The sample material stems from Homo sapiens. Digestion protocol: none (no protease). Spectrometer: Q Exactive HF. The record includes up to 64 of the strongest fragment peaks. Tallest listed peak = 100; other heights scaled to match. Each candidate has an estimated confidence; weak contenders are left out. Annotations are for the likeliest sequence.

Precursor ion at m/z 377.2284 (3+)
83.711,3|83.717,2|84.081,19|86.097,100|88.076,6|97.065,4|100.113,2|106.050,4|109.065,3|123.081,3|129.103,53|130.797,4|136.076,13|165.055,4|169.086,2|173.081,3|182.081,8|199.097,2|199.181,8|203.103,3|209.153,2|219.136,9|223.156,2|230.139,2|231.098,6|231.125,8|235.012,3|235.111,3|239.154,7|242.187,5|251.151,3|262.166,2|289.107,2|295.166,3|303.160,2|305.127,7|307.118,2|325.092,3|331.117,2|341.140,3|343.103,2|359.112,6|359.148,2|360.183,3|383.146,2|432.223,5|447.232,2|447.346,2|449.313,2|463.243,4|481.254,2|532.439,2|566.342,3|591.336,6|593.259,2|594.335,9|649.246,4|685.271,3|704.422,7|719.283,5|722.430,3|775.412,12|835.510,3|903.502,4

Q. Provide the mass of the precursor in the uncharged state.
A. The calculation (m/z − 1.00728) × 3 returns 1128.663 Da.

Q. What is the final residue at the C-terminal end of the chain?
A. It is tyrosine (Y).

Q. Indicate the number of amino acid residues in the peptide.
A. Residue count: 9.

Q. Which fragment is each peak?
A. 182.081 [y1], 295.166 [y2], 432.223 [y3], 775.412 [y6], 903.502 [y7], 835.510 [b7], 199.181 [a2], 481.254 [TNKH internal], 84.081 [immonium K-NH3], 86.097 [immonium L/I], 136.076 [immonium Y]

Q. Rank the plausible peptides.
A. ILKTNKHIY (confidence 0.99)

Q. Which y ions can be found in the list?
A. y1, y2, y3, y6 and y7.